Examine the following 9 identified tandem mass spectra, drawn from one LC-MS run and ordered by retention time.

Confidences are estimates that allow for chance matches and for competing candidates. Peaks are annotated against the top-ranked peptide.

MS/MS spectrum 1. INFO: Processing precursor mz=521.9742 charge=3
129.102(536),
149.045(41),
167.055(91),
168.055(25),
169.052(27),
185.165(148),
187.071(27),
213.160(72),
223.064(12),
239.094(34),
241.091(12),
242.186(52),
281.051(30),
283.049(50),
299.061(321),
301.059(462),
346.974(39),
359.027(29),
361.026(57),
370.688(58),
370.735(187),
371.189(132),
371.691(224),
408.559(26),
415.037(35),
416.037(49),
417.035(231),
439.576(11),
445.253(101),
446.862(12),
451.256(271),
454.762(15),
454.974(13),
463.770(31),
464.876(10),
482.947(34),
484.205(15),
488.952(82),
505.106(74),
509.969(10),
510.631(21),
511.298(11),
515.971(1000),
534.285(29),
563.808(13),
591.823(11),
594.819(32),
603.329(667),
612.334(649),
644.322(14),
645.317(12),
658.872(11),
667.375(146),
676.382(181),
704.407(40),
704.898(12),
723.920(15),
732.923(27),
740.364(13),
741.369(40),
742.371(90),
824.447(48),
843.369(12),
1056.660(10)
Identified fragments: y6 2+ (370.735) | y8 2+ (463.770) | y10 2+ (563.808) | y11 2+ (612.334) | y11 3+ (408.559) | y12 2+ (676.382) | y12 3+ (451.256) | y13 2+ (732.923) | y13 3+ (488.952) | b2 (213.160) | b8 (824.447) | y8-H2O 2+ (454.762) | y11-H2O 2+ (603.329) | y12-H2O 2+ (667.375) | y13-H2O 2+ (723.920) | a2 (185.165) | precursor-H2O 3+ (515.971) | int(AD) (187.071) | int(LK) (242.186) | int(PAEAD) (484.205)
Top candidate: VLKPAEADGRRPVR (0.90)

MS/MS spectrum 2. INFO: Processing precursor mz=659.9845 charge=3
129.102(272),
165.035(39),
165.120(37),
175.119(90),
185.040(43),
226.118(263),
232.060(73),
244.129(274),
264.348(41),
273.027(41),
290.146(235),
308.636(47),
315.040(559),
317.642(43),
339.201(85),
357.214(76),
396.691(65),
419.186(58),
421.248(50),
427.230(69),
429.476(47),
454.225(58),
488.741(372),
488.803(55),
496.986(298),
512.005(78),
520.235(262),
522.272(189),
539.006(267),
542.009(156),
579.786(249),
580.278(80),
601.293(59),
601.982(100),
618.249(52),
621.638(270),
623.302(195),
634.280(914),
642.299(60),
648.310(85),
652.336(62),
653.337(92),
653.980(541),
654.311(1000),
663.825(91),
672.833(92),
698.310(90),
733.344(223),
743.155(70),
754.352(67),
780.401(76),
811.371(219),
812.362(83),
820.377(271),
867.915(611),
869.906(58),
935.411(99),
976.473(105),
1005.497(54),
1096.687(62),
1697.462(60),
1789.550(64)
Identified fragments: y1 (175.119) | y2 (290.146) | y3 (419.186) | y4 (520.235) | y5 (634.280) | y5 2+ (317.642) | y6 (733.344) | y7 (820.377) | y8 (935.411) | y13 2+ (754.352) | y14 2+ (811.371) | y15 2+ (867.915) | y16 3+ (621.638) | b2 (244.129) | b3 (357.214) | b7 2+ (421.248) | b9 2+ (522.272) | b10 2+ (579.786) | b11 2+ (623.302) | b12 2+ (672.833) | y5-H2O 2+ (308.636) | b2-H2O (226.118) | b3-H2O (339.201) | b4-NH3 (454.225) | b12-H2O 2+ (663.825) | precursor-H2O 3+ (653.980) | precursor-NH3 3+ (654.311)
Top candidate: DKLNLKESDDSVNTEDR (0.99)

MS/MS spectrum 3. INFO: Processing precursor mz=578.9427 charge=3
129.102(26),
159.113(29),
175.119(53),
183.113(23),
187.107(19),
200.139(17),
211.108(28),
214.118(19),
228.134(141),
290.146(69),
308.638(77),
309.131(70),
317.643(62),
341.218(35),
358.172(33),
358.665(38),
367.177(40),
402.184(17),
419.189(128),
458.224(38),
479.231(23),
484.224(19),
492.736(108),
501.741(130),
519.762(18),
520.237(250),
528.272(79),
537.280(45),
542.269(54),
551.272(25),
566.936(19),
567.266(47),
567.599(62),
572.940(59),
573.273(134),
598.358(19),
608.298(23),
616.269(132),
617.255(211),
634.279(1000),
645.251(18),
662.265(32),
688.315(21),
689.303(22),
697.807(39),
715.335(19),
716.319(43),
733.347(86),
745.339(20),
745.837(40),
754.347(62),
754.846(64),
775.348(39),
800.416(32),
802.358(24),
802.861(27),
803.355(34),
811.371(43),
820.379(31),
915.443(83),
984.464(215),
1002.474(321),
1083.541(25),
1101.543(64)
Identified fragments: y1 (175.119) | y2 (290.146) | y3 (419.189) | y4 (520.237) | y5 (634.279) | y5 2+ (317.643) | y6 (733.347) | y6 2+ (367.177) | y7 (820.379) | y12 2+ (697.807) | y13 2+ (754.347) | y14 2+ (811.371) | b2 (228.134) | b3 (341.218) | b5 (598.358) | b7 (800.416) | b8 (915.443) | b8 2+ (458.224) | b9 (1002.474) | b9 2+ (501.741) | b10 (1101.543) | b10 2+ (551.272) | b11 2+ (608.298) | y5-H2O (616.269) | y5-NH3 (617.255) | y5-H2O 2+ (308.638) | y5-NH3 2+ (309.131) | y6-H2O (715.335) | y6-NH3 (716.319) | y6-H2O 2+ (358.172) | y6-NH3 2+ (358.665) | y7-NH3 (803.355) | y7-NH3 2+ (402.184) | y13-H2O 2+ (745.339) | y13-NH3 2+ (745.837) | y14-NH3 2+ (802.861) | b2-NH3 (211.108) | b9-H2O (984.464) | b9-H2O 2+ (492.736) | b10-H2O (1083.541) | b10-H2O 2+ (542.269) | a2 (200.139) | precursor-H2O 3+ (572.940) | precursor-NH3 3+ (573.273) | int(SV-CO) (159.113) | int(SV) (187.107) | int(VN) (214.118) | y13 2+ 13C (754.846)
Top candidate: LNLKESDDSVNTEDR (0.99)

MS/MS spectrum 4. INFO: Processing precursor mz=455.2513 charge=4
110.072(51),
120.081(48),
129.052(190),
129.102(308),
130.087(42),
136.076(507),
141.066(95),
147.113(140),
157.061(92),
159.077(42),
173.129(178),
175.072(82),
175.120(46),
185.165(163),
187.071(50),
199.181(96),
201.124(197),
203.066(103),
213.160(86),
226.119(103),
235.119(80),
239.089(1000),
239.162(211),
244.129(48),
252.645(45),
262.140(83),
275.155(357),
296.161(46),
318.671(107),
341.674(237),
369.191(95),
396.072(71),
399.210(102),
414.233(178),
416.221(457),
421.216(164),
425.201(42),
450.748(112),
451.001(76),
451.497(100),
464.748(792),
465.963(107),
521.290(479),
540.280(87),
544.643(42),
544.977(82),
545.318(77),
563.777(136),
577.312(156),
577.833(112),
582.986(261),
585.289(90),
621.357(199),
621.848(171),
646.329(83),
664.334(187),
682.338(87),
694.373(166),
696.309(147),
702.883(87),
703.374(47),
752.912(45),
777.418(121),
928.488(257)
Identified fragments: y1 (147.113) | y2 (262.140) | y3 (425.201) | y6 (694.373) | y7 2+ (416.221) | y8 (928.488) | y8 2+ (464.748) | y9 2+ (521.290) | y10 2+ (577.833) | y11 2+ (621.357) | y12 2+ (702.883) | y14 3+ (544.643) | y15 3+ (582.986) | b2 (187.071) | b4 (414.233) | b6 (664.334) | b7 (777.418) | y1-H2O (129.102) | y1-NH3 (130.087) | y2-H2O (244.129) | a2 (159.077) | precursor-H2O 4+ (450.748) | int(SI-CO) (173.129) | int(VI-CO) (185.165) | int(SI) (201.124) | int(VI) (213.160) | int(PH) (235.119) | imm. H (110.072) | imm. Y (136.076) | precursor-H2O 4+ 13C (451.001) | y14 3+ 13C (544.977)
Top candidate: ADKVYSILPHGVIYDK (0.99)

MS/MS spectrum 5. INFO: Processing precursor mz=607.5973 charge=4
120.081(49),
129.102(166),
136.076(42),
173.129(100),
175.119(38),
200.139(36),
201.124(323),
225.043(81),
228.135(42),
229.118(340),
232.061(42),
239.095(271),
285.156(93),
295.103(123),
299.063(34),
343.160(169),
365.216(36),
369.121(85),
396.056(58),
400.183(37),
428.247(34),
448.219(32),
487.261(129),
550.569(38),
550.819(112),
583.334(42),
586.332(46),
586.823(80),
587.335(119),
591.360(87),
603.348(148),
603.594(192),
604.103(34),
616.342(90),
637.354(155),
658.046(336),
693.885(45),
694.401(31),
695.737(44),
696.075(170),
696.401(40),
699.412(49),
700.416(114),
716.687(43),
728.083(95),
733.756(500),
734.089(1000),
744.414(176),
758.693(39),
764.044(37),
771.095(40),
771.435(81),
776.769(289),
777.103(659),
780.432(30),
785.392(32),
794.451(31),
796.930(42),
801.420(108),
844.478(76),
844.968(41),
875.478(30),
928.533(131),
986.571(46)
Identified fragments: y1 (175.119) | y5 (616.342) | y6 2+ (365.216) | y8 (986.571) | y9 2+ (586.823) | y10 2+ (637.354) | y11 2+ (693.885) | y12 2+ (744.414) | y14 2+ (844.478) | y17 3+ (658.046) | y18 3+ (695.737) | y19 3+ (733.756) | y19 4+ (550.569) | y20 3+ (776.769) | b2 (229.118) | b3 (343.160) | a2 (201.124) | int(NIG) (285.156) | y19 3+ 13C (734.089) | y20 3+ 13C (777.103)
Top candidate: VENIGVKTVTITWKEIPKSER (0.99)

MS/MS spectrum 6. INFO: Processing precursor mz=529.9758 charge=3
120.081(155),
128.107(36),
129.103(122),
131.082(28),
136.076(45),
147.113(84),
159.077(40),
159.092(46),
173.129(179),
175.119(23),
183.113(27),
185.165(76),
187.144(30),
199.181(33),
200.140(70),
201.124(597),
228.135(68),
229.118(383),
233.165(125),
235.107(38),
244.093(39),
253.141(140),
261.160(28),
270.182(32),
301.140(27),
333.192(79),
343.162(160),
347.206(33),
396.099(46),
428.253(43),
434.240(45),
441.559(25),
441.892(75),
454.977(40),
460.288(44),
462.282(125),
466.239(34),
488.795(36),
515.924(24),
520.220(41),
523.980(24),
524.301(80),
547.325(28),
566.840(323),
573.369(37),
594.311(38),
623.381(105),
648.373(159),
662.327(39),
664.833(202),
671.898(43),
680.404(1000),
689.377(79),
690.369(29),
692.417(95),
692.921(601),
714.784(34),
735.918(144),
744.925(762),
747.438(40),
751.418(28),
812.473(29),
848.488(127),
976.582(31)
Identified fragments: y1 (147.113) | y2 (333.192) | y3 (434.240) | y4 (547.325) | y5 (648.373) | y6 (747.438) | y7 (848.488) | y8 (976.582) | y8 2+ (488.795) | y10 2+ (566.840) | y11 2+ (623.381) | y12 2+ (680.404) | y13 2+ (744.925) | b2 (229.118) | b3 (343.162) | y1-H2O (129.103) | y13-H2O 2+ (735.918) | a2 (201.124) | precursor-NH3 3+ (524.301) | int(NI-CO) (200.140) | int(NI) (228.135) | int(EN) (244.093) | int(IGV) (270.182) | imm. W (159.092)
Top candidate: VENIGVKTVTITWK (0.99)

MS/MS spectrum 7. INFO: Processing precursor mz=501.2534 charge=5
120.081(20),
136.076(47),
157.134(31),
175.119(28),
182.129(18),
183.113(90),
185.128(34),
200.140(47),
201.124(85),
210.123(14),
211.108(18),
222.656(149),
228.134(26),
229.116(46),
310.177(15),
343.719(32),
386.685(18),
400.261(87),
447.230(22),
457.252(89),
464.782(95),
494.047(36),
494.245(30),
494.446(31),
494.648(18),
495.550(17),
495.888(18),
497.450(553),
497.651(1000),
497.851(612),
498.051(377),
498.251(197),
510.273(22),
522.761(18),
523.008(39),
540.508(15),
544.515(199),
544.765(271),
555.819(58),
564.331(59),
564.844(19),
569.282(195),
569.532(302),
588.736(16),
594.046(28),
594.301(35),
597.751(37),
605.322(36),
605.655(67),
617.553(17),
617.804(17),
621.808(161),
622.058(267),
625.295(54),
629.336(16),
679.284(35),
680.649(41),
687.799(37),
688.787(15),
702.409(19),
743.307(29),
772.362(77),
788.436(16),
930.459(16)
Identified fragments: y1 (175.119) | y3 2+ (222.656) | y5 2+ (343.719) | y6 2+ (400.261) | y7 2+ (464.782) | y9 2+ (564.331) | y9-NH3 2+ (555.819) | precursor-NH3 5+ (497.851) | precursor-NH3 5+ 13C (498.051) | precursor-NH3 5+ 13C2 (498.251)
Top candidate: (+42.01)-QVVSSSEQLQSC(+57.02)QAEIIELRR (0.90)

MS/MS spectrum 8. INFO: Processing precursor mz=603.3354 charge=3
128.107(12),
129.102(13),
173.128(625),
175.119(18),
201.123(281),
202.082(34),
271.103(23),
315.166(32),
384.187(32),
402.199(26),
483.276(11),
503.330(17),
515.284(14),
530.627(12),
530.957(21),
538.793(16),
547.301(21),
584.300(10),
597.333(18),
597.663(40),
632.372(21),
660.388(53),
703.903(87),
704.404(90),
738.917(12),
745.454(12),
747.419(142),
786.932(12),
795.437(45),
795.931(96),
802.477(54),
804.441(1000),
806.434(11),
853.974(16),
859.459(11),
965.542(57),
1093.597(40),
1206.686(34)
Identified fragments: y1 (175.119) | y4 (503.330) | y5 (632.372) | y6 (745.454) | y7 (802.477) | y8 (965.542) | y8 2+ (483.276) | y9 (1093.597) | y9 2+ (547.301) | y10 (1206.686) | y11 2+ (660.388) | y12 2+ (703.903) | y13 2+ (747.419) | y14 2+ (804.441) | y15 2+ (853.974) | b2 (201.123) | b3 (315.166) | b4 (402.199) | y9-NH3 2+ (538.793) | y14-H2O 2+ (795.437) | y14-NH3 2+ (795.931) | b4-H2O (384.187) | b6-H2O (584.300) | a2 (173.128) | precursor-H2O 3+ (597.333) | precursor-NH3 3+ (597.663) | int(NS) (202.082) | y12 2+ 13C (704.404)
Top candidate: TVNSSILQYGLESLKR (0.99)

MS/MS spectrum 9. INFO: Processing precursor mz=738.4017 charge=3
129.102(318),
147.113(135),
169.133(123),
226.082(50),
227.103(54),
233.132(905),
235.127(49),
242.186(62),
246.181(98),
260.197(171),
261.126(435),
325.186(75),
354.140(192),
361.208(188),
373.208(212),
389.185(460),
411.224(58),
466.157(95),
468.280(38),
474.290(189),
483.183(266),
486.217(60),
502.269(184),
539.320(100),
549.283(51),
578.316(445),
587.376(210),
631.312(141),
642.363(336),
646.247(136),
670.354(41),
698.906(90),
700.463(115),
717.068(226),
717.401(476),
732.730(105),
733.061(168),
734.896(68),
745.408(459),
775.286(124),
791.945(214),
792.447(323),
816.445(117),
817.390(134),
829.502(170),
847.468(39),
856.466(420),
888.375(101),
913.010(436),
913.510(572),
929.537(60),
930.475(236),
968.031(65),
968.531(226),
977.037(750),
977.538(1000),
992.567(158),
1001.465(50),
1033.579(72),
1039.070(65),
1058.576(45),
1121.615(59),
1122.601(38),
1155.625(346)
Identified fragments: y1 (147.113) | y2 (260.197) | y5 (549.283) | y7 (745.408) | y7 2+ (373.208) | y8 (816.445) | y9 (929.537) | y12 2+ (642.363) | y13 2+ (698.906) | y14 2+ (791.945) | y15 2+ (856.466) | y16 2+ (913.010) | y17 2+ (977.037) | y18 2+ (1033.579) | b2 (261.126) | b3 (389.185) | b4 (502.269) | b5 (631.312) | b6 (817.390) | b7 (930.475) | b8 (1058.576) | b9 (1155.625) | b9 2+ (578.316) | b12 2+ (734.896) | y1-H2O (129.102) | y2-H2O (242.186) | y15-H2O 2+ (847.468) | y17-H2O 2+ (968.031) | y17-NH3 2+ (968.531) | b3-CH4SO (325.186) | a2 (233.132) | precursor-CH4SO 3+ (717.068) | precursor-NH3 3+ (732.730) | int(PE) (227.103) | int(PELA) (411.224) | int(IKPE) (468.280) | int(PVSSD) (486.217) | precursor-CH4SO 3+ 13C (717.401) | precursor-NH3 3+ 13C (733.061) | y14 2+ 13C (792.447) | y16 2+ 13C (913.510) | y17 2+ 13C (977.538)
Top candidate: M(+15.99)IQIEWIKPELAPVSSDLK (0.99)

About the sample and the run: This sample is of Homo sapiens origin. Digestion enzyme: trypsin. Peptide fragmentation: HCD.